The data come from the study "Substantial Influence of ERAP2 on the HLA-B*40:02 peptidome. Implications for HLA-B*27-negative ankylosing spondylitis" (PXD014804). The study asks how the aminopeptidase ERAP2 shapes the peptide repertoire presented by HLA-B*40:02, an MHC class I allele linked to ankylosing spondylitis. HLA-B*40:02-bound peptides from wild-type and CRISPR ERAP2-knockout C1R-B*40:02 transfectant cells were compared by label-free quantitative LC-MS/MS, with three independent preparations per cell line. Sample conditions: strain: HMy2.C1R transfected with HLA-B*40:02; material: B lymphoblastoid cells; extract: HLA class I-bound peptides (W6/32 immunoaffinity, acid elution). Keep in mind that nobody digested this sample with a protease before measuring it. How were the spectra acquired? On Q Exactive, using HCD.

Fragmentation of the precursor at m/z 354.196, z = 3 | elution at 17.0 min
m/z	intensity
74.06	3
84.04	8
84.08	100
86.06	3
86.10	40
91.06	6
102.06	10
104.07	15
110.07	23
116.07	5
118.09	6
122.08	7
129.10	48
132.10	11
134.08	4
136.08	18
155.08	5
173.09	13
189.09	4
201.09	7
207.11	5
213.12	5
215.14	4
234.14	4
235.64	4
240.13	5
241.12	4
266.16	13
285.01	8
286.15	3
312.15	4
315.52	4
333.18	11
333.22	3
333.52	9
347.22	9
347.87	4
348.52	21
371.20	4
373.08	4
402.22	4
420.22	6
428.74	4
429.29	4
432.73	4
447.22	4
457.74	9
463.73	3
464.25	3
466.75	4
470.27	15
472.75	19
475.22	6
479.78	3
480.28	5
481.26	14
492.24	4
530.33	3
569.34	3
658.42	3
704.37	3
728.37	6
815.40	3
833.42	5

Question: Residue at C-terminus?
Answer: V, that is, valine.

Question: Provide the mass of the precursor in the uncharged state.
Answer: Evaluating 3 × (m/z − 1.00728) gives 1059.566 Da.

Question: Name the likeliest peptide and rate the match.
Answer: KEAYVHKSV
Posterior probability: 0.90

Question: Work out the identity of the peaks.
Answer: 84.04 E-H2O immonium | 84.08 K-NH3 immonium | 102.06 E immonium | 110.07 H immonium | 118.09 y1 | 136.08 Y immonium | 235.64 y4++ | 240.13 b2-H2O | 241.12 b2-NH3 | 312.15 b3-NH3 | 333.22 y3 | 348.52 precursor-NH3+++ | 402.22 y7++ | 420.22 b7-NH3++ | 428.74 b7++ | 457.74 y8-H2O++ | 466.75 y8++ | 470.27 y4 | 475.22 b4-NH3 | 492.24 b4 | 569.34 y5 | 728.37 b6

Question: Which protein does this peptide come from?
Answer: Protein mago nashi homolog 2 (MAGOHB, Q96A72), residues 50 to 58 (shared; other genes: 1).

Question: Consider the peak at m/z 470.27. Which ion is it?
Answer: For m/z 470.27, the assignment is y4: the last 4 residues (HKSV), charge 1+.